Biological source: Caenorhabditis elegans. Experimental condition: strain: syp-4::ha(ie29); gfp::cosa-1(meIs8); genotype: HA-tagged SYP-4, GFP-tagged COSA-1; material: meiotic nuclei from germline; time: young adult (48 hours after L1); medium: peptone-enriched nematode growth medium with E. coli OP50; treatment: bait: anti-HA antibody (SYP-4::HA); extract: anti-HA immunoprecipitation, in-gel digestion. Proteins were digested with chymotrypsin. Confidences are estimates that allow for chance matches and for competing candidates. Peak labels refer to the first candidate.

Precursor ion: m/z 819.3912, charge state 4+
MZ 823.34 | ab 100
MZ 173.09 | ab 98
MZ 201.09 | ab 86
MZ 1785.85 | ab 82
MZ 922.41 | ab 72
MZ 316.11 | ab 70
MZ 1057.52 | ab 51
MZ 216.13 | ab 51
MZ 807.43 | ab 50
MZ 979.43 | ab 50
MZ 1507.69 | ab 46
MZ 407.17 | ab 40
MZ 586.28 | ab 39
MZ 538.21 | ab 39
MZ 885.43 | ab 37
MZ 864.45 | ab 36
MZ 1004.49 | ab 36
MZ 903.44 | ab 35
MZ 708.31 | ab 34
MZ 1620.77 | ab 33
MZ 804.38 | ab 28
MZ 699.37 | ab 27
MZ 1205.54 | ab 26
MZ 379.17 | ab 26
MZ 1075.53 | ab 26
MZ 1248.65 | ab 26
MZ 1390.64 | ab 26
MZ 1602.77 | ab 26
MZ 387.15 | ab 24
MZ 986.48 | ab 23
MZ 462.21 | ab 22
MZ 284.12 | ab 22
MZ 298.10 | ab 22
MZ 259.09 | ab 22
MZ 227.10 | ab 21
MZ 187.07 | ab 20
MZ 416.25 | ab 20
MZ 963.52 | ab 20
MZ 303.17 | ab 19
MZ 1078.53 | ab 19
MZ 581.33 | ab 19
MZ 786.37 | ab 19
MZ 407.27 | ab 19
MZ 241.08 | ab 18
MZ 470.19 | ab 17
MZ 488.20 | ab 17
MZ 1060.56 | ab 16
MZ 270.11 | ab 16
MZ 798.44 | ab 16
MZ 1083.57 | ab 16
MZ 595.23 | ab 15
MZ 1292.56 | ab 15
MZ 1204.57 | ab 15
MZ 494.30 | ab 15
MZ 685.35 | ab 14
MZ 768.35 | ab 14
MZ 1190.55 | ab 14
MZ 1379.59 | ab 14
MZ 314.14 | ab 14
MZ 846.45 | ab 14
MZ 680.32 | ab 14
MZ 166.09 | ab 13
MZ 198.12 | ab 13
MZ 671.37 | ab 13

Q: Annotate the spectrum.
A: 166.09 (y1 +F), 407.27 (y3 +KI), 494.30 (y4 +S), 581.33 (y5 +S), 807.43 (y7 +PE), 864.45 (y8 +G), 963.52 (y9 +V), 1248.65 (y12 +GLD), 1785.85 (y17), 201.09 (b2 +AE), 316.11 (b3 +D), 387.15 (b4 +A), 488.20 (b5 +T), 804.38 (b8 +SKT), 903.44 (b9 +V), 1004.49 (b10 +T), 1075.53 (b11 +A), 1204.57 (b12 +E), 1390.64 (b14 +EG), 298.10 (b3-H2O), 470.19 (b5-H2O), 786.37 (b8-H2O), 885.43 (b9-H2O), 986.48 (b10-H2O), 1057.52 (b11-H2O), 173.09 (a2), 187.07 (int DA), 198.12 (int SK-H2O), 216.13 (int SK), 227.10 (int PE), 241.08 (int EE-H2O), 259.09 (int EE), 270.11 (int PDG), 284.12 (int GPE), 303.17 (int SSK), 314.14 (int PES), 407.17 (int PDGH), 416.25 (int SKTV), 538.21 (int PDGHM), 595.23 (int PDGHMG)

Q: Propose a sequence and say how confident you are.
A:
  AEDATSKTVTAEEGVPDGHMGLDVGPESSKIF 0.99

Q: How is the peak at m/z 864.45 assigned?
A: Ion: y8. m/z: 864.45. Corresponds to the last 8 residues (GPESSKIF), charge 1+.

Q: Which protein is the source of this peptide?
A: Probable phosphoglycerate kinase (pgk-1, P91427), residues 292 to 323.

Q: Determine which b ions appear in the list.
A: b2, b3, b4, b5, b8, b9, b10, b11, b12 and b14.

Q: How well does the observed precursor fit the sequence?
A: The calculated m/z equals 819.3910; accordingly, the error equals +0.3 ppm.